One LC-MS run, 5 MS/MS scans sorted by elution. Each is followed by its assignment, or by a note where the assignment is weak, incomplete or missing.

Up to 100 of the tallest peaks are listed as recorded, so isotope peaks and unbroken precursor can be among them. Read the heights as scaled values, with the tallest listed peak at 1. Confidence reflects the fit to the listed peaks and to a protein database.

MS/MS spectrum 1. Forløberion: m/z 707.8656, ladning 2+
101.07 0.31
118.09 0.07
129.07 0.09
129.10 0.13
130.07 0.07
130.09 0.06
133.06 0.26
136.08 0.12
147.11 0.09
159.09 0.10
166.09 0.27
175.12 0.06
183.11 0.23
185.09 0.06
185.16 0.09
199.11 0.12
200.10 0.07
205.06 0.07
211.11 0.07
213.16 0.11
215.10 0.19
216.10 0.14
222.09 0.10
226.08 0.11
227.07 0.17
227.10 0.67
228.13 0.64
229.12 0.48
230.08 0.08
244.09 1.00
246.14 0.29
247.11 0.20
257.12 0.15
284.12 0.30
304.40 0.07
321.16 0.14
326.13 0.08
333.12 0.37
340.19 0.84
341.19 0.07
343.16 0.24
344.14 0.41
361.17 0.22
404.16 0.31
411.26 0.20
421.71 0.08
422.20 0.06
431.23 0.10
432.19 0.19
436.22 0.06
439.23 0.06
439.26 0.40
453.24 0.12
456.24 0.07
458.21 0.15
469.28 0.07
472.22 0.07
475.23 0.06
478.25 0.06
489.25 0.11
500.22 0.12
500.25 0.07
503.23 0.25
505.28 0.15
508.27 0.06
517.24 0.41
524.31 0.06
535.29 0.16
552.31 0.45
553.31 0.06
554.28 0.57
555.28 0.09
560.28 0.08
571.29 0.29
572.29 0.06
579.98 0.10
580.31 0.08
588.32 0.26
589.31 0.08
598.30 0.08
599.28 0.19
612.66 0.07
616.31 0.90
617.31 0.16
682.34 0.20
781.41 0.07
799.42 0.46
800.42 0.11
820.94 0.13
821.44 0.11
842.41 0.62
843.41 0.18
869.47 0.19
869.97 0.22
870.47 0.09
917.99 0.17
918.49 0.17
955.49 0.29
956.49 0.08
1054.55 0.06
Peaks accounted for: 101.07 Q immonium, 118.09 y1+, 183.11 b2-CH4SO+, 228.13 y2-H2O+, 229.12 y2-NH3+, 246.14 y2+, 247.11 b2+, 257.12 int GQA, 333.12 int M(+15.99)GQ, 340.19 int LPE, 341.19 int LPE M+1, 343.16 y3-H2O+, 344.14 y3-NH3+, 361.17 y3+, 404.16 int M(+15.99)GQA, 432.19 b4+, 439.23 b5-CH4SO+, 439.26 int PELV, 456.24 int LVDQ, 475.23 a5+, 503.23 b5+, 552.31 b6-CH4SO+, 553.31 b6-CH4SO+ M+1, 554.28 int PELVD, 555.28 int PELVD M+1, 588.32 a6+, 598.30 b6-H2O+, 599.28 b6-NH3+, 616.31 b6+, 617.31 b6+ M+1, 682.34 int PELVDQ, 781.41 y7-H2O+, 799.42 y7+, 800.42 y7+ M+1, 842.41 b8+, 843.41 b8+ M+1, 955.49 b9+, 956.49 b9+ M+1, 1054.55 b10+
Leading candidate: VM(+15.99)GQALPELVDQV (prob. 0.99)
Neutral mass: 1413.717 Da

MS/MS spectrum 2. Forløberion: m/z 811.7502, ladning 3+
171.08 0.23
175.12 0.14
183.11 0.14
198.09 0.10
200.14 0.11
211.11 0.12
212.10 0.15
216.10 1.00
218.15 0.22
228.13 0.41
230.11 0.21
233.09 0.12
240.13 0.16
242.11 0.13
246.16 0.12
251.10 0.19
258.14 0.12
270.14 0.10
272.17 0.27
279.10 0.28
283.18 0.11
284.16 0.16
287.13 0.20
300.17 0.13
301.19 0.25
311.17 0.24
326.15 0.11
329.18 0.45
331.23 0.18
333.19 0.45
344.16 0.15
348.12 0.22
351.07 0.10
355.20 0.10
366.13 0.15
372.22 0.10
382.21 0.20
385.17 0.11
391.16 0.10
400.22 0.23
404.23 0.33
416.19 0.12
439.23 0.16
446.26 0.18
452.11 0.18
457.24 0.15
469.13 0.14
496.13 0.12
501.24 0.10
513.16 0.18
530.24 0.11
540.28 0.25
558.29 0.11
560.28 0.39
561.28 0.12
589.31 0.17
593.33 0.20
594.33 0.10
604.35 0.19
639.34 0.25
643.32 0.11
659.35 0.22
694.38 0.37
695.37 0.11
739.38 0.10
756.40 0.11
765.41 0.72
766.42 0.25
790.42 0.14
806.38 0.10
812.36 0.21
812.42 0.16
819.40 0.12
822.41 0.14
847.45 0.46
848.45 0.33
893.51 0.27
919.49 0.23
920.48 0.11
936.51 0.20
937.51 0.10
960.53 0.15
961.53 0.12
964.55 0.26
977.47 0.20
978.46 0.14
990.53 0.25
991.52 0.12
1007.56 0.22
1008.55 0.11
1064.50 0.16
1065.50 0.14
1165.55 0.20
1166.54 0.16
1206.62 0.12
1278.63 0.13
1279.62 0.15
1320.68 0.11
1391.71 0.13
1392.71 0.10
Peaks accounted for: none
Leading candidate: not identified
Neutral mass: 2432.229 Da

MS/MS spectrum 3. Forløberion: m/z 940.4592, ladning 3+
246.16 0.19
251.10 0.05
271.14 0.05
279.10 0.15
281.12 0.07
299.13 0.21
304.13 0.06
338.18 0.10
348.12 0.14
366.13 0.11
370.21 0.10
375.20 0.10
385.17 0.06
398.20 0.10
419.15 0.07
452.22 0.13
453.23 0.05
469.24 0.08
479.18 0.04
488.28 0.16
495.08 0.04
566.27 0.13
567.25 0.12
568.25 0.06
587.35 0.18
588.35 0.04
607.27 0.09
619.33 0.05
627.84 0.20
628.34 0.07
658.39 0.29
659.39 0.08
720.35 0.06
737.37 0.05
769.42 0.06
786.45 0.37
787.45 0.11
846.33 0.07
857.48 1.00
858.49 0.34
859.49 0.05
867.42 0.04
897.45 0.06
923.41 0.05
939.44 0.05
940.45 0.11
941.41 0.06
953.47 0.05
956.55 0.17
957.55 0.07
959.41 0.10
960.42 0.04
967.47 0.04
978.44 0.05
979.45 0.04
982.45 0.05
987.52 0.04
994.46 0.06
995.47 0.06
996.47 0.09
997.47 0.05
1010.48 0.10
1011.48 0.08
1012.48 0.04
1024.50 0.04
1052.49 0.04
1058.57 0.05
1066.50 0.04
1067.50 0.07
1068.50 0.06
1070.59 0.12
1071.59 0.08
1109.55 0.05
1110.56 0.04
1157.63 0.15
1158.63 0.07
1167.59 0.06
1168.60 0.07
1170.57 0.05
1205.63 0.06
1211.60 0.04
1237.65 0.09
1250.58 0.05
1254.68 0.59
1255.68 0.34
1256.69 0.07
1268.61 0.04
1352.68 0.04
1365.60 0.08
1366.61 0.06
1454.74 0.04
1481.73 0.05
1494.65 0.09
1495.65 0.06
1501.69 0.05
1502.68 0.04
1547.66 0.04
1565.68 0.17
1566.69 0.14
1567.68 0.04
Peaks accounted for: none
Leading candidate: unidentified
Neutral mass: 2818.356 Da

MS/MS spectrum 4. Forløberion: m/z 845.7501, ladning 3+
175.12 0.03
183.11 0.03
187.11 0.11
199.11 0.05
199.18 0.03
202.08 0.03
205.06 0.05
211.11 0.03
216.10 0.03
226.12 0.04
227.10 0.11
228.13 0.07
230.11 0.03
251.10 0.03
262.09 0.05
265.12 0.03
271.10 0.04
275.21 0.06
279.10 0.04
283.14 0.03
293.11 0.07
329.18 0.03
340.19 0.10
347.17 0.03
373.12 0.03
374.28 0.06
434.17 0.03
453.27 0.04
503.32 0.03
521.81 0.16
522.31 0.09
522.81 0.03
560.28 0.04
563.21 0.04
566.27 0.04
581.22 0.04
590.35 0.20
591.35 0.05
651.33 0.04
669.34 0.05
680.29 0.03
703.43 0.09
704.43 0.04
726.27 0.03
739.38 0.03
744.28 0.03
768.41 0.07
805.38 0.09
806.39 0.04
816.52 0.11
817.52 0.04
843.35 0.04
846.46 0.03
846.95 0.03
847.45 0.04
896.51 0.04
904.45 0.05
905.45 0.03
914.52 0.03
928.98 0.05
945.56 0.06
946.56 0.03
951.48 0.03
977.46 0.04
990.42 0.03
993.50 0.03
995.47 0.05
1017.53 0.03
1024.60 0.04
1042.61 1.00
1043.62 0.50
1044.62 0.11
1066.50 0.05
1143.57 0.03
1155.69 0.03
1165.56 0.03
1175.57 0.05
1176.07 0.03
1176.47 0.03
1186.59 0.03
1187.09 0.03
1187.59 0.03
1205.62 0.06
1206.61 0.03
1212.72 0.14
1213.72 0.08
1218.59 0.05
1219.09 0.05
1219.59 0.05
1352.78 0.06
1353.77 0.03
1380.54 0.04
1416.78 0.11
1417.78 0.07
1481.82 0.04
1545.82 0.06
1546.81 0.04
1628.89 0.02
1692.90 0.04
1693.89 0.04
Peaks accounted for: none
Leading candidate: none found
Neutral mass: 2534.228 Da

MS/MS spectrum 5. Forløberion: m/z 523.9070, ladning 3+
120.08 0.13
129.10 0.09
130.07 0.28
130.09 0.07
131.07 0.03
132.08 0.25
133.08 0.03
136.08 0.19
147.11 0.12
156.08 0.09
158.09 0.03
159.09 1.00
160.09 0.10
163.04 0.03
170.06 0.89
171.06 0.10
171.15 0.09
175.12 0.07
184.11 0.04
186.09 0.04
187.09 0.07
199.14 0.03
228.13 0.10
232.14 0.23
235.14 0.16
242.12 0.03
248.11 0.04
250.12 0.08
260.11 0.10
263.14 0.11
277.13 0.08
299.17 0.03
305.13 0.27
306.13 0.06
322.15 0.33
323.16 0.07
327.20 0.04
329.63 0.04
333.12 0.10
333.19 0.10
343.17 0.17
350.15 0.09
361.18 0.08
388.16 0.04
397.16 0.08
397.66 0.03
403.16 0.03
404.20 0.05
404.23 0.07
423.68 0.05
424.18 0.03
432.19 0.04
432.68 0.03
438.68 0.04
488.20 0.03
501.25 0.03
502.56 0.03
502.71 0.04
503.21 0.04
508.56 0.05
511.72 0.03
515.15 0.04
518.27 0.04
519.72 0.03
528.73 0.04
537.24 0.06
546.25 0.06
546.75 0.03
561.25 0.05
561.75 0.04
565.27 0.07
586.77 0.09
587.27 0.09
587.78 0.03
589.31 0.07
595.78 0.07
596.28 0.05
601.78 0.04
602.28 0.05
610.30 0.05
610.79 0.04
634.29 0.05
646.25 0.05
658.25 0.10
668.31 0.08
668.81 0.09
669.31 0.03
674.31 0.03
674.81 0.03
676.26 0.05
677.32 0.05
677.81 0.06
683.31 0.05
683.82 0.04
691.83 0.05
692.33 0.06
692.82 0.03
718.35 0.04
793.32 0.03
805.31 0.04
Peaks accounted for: 120.08 F immonium, 136.08 Y immonium, 158.09 y1-NH3+, 159.09 W immonium, 160.09 W immonium M+1, 175.12 y1+, 232.14 y2+, 299.17 int VQA, 322.15 a2+, 323.16 a2+ M+1, 327.20 int VVQ, 329.63 y6-H2O++, 350.15 b2+, 403.16 y7-H2O++, 438.68 y8-H2O++, 502.71 y9-H2O++, 503.21 y9-H2O++ M+1, 511.72 y9++, 561.25 y10++, 561.75 y10++ M+1, 601.78 y11-H2O++, 602.28 y11-H2O++ M+1, 658.25 y6-H2O+, 676.26 y6+, 683.31 y12-H2O++, 683.82 y12-H2O++ M+1, 805.31 y7-H2O+
Leading candidate: WYVVQAFSGFEGR and an aluminium ion in place of three protons (+23.958 Da), position not fixed by the fragments (prob. 0.75)
Neutral mass: 1568.699 Da

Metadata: enzyme=trypsin. Acquired on Q Exactive HF with HCD.